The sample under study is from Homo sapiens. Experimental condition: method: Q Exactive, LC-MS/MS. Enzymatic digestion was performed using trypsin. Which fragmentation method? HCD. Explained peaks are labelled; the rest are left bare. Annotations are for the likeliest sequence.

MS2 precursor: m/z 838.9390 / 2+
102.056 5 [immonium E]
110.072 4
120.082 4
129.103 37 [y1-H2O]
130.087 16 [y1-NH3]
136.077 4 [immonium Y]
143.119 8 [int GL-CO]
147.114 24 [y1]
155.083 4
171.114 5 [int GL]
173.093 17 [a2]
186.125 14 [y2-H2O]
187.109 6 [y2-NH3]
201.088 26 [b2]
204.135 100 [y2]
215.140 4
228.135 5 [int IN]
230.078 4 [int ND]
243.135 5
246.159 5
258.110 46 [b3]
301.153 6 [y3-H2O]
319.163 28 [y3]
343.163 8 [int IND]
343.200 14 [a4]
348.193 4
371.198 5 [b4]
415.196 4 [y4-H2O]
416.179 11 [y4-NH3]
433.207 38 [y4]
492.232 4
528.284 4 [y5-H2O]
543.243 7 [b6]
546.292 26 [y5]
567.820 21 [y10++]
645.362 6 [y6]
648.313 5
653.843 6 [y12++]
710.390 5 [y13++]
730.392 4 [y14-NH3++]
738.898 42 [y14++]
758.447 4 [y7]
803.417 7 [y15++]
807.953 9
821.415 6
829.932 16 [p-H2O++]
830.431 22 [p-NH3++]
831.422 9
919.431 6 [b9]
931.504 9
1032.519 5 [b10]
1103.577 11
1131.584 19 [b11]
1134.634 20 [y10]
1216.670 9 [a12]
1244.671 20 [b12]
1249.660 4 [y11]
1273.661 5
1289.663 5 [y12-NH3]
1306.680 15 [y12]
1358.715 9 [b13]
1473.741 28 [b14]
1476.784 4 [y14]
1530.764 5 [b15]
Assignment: AEGLGDGYRLVINDGK (prob. 99%)
PTMs: none
Error: +6.3 ppm
Intensity explained: 89%
Cleavages seen: 13 of 15
From protein: Adenosine 5'-monophosphoramidase HINT2 (HINT2, Q9BX68)
Location: 124-139
Species: Homo sapiens